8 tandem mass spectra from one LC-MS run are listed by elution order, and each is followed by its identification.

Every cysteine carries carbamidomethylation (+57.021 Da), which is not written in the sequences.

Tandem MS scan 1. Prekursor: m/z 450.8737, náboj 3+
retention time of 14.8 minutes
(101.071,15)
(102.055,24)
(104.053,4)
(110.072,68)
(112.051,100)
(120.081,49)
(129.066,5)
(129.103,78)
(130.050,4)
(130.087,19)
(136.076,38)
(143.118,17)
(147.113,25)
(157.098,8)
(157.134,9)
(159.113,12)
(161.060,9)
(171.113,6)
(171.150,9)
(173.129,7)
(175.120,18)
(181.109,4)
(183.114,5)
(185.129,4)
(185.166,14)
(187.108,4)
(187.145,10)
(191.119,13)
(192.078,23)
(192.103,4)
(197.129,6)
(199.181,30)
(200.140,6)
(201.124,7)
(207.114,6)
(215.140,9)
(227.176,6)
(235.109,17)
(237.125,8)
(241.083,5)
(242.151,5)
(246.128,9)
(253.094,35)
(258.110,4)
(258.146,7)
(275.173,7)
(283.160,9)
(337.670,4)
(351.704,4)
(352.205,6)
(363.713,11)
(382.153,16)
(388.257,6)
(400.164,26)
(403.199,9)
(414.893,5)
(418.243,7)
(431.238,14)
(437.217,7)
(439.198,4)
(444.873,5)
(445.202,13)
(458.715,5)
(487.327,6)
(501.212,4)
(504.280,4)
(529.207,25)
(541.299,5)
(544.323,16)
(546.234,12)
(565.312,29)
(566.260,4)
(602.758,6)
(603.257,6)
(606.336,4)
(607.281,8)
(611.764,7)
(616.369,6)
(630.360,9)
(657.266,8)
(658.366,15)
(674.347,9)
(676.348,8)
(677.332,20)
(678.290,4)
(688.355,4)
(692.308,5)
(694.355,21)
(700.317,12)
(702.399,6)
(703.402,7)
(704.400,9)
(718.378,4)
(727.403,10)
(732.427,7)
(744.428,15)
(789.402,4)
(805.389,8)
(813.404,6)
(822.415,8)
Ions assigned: 129.103 is y1-H2O, 110.072 is H immonium, 120.081 is F immonium, 253.094 is b2, 565.312 is y4, 400.164 is b3, 147.113 is y1, 529.207 is b4, 102.055 is E immonium, 694.355 is y5, 677.332 is y5-NH3, 130.087 is y1-NH3, 382.153 is b3-H2O, 101.071 is Q immonium, 445.202 is precursor-NH3^3, 403.199 is y6-NH3^2, 283.160 is y4^2, 607.281 is y9^2, 805.389 is y6-NH3, 676.348 is y5-H2O, 657.266 is b5, 822.415 is y6, 418.243 is y3, 603.257 is b9^2+i, 602.758 is b9^2, 444.873 is precursor-H2O^3, 501.212 is a4
Sequence: HDFEQEFRDK (confidence 0.99)
Chemical formula: C59H83N17O20
Theoretical neutral mass: 1349.6000 Da
Explained intensity: 43%
Bonds covered: 8 of 9
Observed mass: 1349.599 Da

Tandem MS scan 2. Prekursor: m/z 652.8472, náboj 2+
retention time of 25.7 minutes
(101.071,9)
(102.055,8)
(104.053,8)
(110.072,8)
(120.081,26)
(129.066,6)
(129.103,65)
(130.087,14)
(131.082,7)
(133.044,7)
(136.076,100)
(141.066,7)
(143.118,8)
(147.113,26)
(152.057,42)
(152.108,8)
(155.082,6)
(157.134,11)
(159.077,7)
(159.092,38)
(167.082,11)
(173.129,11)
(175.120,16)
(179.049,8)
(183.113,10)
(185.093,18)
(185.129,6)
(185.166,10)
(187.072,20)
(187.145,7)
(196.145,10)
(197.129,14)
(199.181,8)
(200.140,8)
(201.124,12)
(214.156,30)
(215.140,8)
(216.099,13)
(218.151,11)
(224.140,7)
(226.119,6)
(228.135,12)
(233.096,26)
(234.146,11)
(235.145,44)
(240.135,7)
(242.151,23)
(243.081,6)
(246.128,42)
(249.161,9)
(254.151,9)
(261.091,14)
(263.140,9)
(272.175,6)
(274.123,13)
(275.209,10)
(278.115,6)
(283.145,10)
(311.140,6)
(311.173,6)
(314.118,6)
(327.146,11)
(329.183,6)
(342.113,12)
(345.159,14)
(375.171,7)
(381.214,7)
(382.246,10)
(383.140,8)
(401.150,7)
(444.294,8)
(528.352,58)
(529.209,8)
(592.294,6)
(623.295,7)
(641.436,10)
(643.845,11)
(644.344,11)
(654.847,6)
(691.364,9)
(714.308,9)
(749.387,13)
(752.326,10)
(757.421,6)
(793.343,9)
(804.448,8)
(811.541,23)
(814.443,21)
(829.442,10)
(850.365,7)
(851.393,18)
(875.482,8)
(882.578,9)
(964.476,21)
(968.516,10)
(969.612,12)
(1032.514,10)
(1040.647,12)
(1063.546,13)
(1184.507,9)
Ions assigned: 129.103 is y1-H2O, 214.156 is a2, 147.113 is y1, 242.151 is b2, 964.476 is y9, 130.087 is y1-NH3, 749.387 is y7, 1063.546 is y10, 201.124 is y2-NH3, 218.151 is y2, 644.344 is precursor-H2O^2+i, 643.845 is precursor-H2O^2, 101.071 is a1, 102.055 is E immonium, 104.053 is M immonium, 200.140 is y2-H2O, 224.140 is b2-H2O
Sequence: QIVSQSAEMIAK (confidence 0.90)
Chemical formula: C55H97N15O19S
Theoretical neutral mass: 1303.6806 Da
Explained intensity: 21%
Bonds covered: 5 of 11
Observed mass: 1303.680 Da

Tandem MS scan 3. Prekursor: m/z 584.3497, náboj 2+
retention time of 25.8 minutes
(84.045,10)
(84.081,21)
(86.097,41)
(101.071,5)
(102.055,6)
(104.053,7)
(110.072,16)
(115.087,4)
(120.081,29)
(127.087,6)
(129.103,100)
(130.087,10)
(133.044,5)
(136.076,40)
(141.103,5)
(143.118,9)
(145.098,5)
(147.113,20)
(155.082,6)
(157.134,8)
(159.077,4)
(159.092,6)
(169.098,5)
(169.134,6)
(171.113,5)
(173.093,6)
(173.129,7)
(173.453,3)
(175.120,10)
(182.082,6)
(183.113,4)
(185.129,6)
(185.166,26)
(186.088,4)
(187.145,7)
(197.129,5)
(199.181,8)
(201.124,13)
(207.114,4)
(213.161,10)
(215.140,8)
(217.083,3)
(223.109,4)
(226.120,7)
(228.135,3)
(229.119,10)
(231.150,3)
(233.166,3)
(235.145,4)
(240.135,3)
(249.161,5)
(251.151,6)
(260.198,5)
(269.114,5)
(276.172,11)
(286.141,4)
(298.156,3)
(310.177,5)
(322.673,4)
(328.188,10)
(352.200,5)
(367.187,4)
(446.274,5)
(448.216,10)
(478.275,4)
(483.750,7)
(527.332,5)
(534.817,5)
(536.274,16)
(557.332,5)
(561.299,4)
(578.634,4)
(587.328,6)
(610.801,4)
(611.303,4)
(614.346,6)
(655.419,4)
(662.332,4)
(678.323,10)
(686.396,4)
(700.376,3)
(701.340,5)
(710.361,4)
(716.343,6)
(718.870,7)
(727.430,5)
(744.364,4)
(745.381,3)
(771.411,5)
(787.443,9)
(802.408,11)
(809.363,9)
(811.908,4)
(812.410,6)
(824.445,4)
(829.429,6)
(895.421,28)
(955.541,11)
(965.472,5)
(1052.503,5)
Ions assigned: 129.103 is y1-H2O, 86.097 is L/I immonium, 185.166 is a2, 84.081 is K-NH3 immonium, 147.113 is y1, 110.072 is H immonium, 955.541 is y8, 130.087 is y1-NH3, 213.161 is b2, 328.188 is b3, 104.053 is M immonium, 614.346 is y5, 727.430 is y6, 310.177 is b3-H2O, 534.817 is y9^2, 478.275 is y8^2
Sequence: VLDLIAHMKK (confidence 0.99)
Chemical formula: C53H94N14O13S
Theoretical neutral mass: 1166.6846 Da
Explained intensity: 35%
Bonds covered: 6 of 9
Observed mass: 1166.685 Da

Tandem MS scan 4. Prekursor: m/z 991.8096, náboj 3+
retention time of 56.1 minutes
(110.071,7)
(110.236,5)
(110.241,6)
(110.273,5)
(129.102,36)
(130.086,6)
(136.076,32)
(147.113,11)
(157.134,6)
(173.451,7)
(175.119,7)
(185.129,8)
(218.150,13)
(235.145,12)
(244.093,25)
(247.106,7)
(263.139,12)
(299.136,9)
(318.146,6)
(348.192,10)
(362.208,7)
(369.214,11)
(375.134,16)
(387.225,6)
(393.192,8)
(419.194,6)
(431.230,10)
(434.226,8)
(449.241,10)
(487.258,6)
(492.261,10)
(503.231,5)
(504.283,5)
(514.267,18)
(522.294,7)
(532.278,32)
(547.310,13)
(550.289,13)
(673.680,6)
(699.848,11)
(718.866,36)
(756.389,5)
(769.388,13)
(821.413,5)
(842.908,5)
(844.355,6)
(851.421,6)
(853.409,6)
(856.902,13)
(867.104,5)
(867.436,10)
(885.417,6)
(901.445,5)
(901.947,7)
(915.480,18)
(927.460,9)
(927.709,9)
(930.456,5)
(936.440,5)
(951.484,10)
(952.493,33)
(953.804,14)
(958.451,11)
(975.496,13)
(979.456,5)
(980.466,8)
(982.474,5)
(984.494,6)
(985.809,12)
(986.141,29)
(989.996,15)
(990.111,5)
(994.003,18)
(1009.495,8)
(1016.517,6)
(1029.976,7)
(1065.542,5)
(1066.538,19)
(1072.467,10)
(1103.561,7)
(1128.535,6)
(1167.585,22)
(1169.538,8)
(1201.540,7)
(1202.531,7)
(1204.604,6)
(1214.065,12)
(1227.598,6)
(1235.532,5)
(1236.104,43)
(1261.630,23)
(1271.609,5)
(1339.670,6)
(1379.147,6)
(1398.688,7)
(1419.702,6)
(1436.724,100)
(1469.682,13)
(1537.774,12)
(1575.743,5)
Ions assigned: 1236.104 is y23^2, 129.102 is y1-H2O, 136.076 is Y immonium, 986.141 is precursor-NH3^3, 244.093 is b3, 1261.630 is y13, 915.480 is y9, 375.134 is b4, 547.310 is y5, 856.902 is b15^2, 218.150 is y2, 1214.065 is b23^2, 985.809 is precursor-H2O^3, 699.848 is y14^2, 147.113 is y1, 951.484 is y18^2, 449.241 is y9-H2O^2, 1072.467 is b10, 434.226 is y4, 110.071 is H immonium, 1103.561 is y11, 1398.688 is y14, 1029.976 is b19^2, 1204.604 is y12, 1016.517 is y10, 130.086 is y1-NH3, 1227.598 is y23-NH3^2, 844.355 is b8, 885.417 is b16^2, 1235.532 is b11, 756.389 is y15^2, 1575.743 is b14, 1065.542 is y20^2, 503.231 is b5, 979.456 is b18^2, 504.283 is internal YINL
Sequence: DAGMKPEDIDYINLHGTSTPVGDISEAK (confidence 0.99)
Chemical formula: C127H201N33O47S
Theoretical neutral mass: 2972.4073 Da
Explained intensity: 38%
Bonds covered: 17 of 27
Observed mass: 2972.407 Da

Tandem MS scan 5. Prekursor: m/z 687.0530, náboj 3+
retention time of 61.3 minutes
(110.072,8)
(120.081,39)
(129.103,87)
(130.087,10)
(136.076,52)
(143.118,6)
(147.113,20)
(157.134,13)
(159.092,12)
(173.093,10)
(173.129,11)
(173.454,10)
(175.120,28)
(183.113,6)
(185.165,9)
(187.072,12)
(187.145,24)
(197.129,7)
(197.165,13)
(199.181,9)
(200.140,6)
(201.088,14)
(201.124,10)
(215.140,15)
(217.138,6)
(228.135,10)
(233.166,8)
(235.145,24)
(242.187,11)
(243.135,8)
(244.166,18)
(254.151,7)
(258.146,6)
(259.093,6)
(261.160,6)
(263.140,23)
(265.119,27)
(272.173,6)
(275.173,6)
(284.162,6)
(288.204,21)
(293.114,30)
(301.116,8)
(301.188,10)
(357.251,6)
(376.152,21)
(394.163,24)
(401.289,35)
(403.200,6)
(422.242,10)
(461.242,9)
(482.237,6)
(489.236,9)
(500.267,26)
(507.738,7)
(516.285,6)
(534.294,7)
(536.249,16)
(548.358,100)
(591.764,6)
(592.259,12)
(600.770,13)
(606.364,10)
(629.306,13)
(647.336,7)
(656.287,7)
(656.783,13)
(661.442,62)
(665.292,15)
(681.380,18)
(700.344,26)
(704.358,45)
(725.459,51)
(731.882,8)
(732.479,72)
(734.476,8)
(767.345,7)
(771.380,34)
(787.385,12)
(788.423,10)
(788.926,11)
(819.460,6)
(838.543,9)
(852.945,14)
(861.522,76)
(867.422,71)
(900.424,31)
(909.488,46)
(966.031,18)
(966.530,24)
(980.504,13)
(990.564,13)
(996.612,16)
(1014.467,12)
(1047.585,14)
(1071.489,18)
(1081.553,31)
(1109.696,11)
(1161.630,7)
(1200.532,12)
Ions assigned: 129.103 is y1-H2O, 909.488 is y15^2, 120.081 is F immonium, 966.530 is y16^2+i, 147.113 is y1, 966.031 is y16^2, 681.380 is precursor-NH3^3, 852.945 is y14^2, 242.187 is b2, 788.926 is y13^2+i, 130.087 is y1-NH3, 788.423 is y13^2, 422.242 is y3, 606.364 is y5, 731.882 is y12^2, 819.460 is b14^2, 258.146 is y2-NH3, 275.173 is y2
Sequence: KILELNLNEEEKALFQK (confidence 0.90)
Chemical formula: C93H155N23O29
Theoretical neutral mass: 2058.1361 Da
Explained intensity: 19%
Bonds covered: 9 of 16
Observed mass: 2058.137 Da
Likely co-fragmented peptide: SGVTHFAAENGEEALFIIR/3 at m/z 687.68, with 175.120 is y1, 288.204 is y2, 401.289 is y3, 482.237 is b5, 548.358 is y4, 629.306 is b6, 661.442 is y5, 700.344 is b7, 732.479 is y6, 771.380 is b8, 861.522 is y7, 900.424 is b9, 990.564 is y8, 1014.467 is b10, 1047.585 is y9, 1071.489 is b11, 1161.630 is y10, 1200.532 is b12

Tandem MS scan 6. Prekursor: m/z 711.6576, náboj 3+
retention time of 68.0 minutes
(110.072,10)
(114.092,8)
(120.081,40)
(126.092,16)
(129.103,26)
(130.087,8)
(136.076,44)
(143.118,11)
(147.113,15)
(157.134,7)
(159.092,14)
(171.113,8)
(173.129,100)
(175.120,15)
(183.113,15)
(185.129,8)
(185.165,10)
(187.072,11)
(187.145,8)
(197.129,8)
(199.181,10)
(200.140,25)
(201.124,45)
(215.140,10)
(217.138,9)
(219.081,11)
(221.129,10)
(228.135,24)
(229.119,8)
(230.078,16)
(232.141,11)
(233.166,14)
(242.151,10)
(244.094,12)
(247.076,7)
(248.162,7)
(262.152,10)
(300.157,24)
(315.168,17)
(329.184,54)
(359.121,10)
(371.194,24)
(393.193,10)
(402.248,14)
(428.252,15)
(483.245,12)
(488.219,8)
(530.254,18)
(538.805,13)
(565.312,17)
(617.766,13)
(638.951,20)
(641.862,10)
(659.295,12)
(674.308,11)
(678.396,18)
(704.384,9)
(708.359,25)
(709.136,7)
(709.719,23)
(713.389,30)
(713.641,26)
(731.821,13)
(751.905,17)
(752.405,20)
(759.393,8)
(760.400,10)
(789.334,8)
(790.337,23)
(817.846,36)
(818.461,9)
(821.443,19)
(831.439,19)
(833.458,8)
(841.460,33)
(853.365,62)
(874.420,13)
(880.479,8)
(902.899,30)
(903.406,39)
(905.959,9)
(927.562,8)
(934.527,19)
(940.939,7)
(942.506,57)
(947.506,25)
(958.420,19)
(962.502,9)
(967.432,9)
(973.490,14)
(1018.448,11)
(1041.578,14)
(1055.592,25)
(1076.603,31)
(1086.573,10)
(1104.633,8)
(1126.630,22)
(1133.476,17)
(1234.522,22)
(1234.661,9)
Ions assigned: 173.129 is a2, 853.365 is y15^2, 329.184 is b3, 201.124 is b2, 903.406 is y16^2+i, 817.846 is y14^2, 902.899 is y16^2, 228.135 is internal VAG, 790.337 is y6, 1234.522 is y10, 958.420 is y17-NH3^2, 530.254 is y4, 1133.476 is y9, 428.252 is b4, 183.113 is b2-H2O, 175.120 is y1, 731.821 is y12^2, 617.766 is y10^2, 659.295 is y5, 244.094 is internal AGD, 1018.448 is y8, 674.308 is y11^2, 393.193 is y3, 359.121 is internal AGDD, 262.152 is y2, 110.072 is H immonium, 789.334 is y13^2
Sequence: SIQVAGDDLTDDIMEHMSR (confidence 0.99)
Chemical formula: C86H141N25O34S2
Theoretical neutral mass: 2131.9514 Da
Explained intensity: 37%
Bonds covered: 16 of 18
Observed mass: 2131.951 Da

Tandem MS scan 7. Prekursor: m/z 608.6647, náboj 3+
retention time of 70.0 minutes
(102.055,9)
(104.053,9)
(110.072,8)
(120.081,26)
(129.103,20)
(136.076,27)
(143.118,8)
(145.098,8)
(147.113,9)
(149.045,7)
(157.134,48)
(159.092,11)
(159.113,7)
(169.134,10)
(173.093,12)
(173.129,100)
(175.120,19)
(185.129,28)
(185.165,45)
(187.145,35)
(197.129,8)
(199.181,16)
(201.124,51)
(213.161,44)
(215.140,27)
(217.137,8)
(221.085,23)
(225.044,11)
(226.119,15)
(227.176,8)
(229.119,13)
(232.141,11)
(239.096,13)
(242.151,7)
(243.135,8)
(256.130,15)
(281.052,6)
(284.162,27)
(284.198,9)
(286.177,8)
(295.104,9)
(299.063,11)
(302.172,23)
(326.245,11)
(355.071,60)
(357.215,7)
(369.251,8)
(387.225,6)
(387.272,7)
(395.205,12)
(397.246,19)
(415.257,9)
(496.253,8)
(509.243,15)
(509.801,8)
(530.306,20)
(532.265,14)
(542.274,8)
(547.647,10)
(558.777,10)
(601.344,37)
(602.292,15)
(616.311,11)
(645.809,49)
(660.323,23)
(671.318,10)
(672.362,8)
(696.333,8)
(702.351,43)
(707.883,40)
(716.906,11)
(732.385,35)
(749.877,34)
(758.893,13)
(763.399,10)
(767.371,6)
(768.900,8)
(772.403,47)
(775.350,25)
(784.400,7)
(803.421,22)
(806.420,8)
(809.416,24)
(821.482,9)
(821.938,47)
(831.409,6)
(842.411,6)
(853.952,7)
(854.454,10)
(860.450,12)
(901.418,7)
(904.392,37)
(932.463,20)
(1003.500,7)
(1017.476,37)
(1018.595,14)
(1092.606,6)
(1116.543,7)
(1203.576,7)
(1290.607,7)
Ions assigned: 185.165 is a2, 213.161 is b2, 601.344 is y5, 732.385 is y6, 749.877 is y15^2, 803.421 is y7, 530.306 is y4, 932.463 is y8, 175.120 is y1, 326.245 is b3, 854.454 is y17-NH3^2, 102.055 is E immonium, 104.053 is M immonium, 806.420 is y16^2, 1003.500 is y9, 853.952 is y17-H2O^2, 1092.606 is b12
Sequence: VILPGVGNAAEAMANLQR (confidence 0.99)
Chemical formula: C78H134N24O24S
Theoretical neutral mass: 1822.9724 Da
Explained intensity: 19%
Bonds covered: 9 of 17
Observed mass: 1822.972 Da

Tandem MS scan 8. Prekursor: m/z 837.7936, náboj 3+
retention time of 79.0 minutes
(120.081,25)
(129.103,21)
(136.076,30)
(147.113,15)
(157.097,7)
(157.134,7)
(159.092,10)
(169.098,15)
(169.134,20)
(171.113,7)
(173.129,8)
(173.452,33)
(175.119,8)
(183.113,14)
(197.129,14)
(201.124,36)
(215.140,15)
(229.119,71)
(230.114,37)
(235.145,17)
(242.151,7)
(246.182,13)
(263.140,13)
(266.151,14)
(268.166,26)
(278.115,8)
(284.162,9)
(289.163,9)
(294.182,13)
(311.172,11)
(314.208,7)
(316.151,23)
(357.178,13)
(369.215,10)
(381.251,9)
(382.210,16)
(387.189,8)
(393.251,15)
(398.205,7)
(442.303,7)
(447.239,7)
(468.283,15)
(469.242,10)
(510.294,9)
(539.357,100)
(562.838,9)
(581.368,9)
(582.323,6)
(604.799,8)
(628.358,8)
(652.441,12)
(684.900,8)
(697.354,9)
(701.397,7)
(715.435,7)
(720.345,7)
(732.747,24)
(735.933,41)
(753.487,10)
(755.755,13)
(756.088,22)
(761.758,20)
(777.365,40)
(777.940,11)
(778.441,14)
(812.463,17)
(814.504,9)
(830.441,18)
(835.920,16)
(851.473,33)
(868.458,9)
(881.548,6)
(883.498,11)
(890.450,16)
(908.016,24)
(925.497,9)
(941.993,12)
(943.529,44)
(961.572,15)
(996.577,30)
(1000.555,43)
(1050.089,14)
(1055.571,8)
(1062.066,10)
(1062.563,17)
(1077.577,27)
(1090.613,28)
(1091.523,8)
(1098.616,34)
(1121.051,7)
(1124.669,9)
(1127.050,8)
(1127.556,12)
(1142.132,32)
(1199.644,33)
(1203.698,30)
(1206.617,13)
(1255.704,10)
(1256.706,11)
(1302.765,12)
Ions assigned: 539.357 is y5, 229.119 is b2, 943.529 is y16^2, 1000.555 is y17^2, 230.114 is internal QT, 201.124 is a2, 1098.616 is y19^2, 851.473 is y14^2, 1199.644 is y21^2, 1142.132 is y20^2, 996.577 is y9, 120.081 is F immonium, 908.016 is y15^2, 732.747 is y19^3, 316.151 is b3, 129.103 is y1-H2O, 761.758 is y20^3, 169.134 is internal PV-CO, 382.210 is internal PVNA, 147.113 is y1, 215.140 is internal TL, 393.251 is internal PPVV, 1050.089 is y18^2, 197.129 is internal PV, 266.151 is internal SPV-H2O, 778.441 is y13^2+i, 294.182 is internal PPV, 246.182 is y2, 652.441 is y6, 1256.706 is y11+i, 777.940 is y13^2, 311.172 is internal PVN, 753.487 is y7, 159.092 is W immonium, 1255.704 is y11, 562.838 is y10^2, 1124.669 is y10, 697.354 is b7, 284.162 is internal SPV, 628.358 is y11^2, 173.129 is y3^2, 684.900 is y12^2, 398.205 is internal SPVN, 447.239 is internal IFW, 442.303 is y4, 881.548 is y8
Sequence: IDSPVNAIFWIMKDQTLPPVVK (confidence 0.99)
Chemical formula: C118H187N27O31S
Theoretical neutral mass: 2510.3607 Da
Explained intensity: 56%
Bonds covered: 21 of 21
Observed mass: 2510.359 Da

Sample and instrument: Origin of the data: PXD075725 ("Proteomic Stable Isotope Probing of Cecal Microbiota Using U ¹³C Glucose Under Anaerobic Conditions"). Recorded for this sample: organism: mouse cecal microbiota; treatment: 100% U-13C glucose labelling; medium: deoxygenated M9 medium with 0.3 g/L sodium thioglycolate; setting: anaerobic incubation. Protein cleavage by trypsin. Acquired on Orbitrap Fusion Lumos with HCD.